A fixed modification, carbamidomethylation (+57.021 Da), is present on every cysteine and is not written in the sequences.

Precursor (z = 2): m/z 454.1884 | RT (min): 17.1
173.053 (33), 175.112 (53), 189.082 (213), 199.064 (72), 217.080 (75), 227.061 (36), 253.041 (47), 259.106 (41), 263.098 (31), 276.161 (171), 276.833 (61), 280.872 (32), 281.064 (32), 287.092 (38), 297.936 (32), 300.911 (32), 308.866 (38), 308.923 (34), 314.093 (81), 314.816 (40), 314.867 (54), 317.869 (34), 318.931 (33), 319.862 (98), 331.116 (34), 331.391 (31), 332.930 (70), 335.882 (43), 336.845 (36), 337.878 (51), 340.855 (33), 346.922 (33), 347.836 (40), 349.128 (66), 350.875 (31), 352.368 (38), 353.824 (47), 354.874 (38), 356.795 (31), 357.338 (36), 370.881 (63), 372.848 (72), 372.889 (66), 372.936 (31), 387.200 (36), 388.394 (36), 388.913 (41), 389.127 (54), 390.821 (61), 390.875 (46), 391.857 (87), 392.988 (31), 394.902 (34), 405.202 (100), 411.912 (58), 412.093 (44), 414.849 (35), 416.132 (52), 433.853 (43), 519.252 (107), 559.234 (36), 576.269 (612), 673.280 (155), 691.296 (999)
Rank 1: DTDGNETR
Match confidence: almost certain
PTMs: none | Error: -6.2 ppm | Explained intensity: 54% | Bonds covered: 5 of 7
What each peak is:
276.161 y2 +TR
405.202 y3 +E
519.252 y4 +N
576.269 y5 +G
691.296 y6 +D
217.080 b2 +DT
389.127 b4 +DG
387.200 y3-18
559.234 y5-17
673.280 y6-18
314.093 b3-18
189.082 a2
173.053 int DG

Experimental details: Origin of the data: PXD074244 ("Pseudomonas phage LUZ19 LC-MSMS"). The sample was prepared from Pseudomonas phage LUZ19. SDT buffer lysis (SDS, DTT, 95°C), FASP trypsin digestion; nanoLC on Acclaim PepMap C18 (100 min gradient) with Impact II QTOF, CaptiveSpray nanoBooster, data-dependent CID MS/MS. Digestion of the proteins employed trypsin. Measurements were performed with impact II as the instrument.